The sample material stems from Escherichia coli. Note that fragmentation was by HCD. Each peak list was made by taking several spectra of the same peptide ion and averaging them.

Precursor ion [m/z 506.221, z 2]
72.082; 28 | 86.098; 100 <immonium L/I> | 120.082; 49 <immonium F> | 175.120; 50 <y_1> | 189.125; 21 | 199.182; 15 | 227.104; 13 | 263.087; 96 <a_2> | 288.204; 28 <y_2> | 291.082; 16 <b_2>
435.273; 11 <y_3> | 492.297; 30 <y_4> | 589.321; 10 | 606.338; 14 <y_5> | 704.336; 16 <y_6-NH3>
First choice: C(+39.99)FDNGFLR (high, 99%)
Backbone bonds with an ion: 6 of 7
Protein match: Type I restriction enzyme EcoKI endonuclease subunit (hsdR, P08956)
Protein positions: 333-340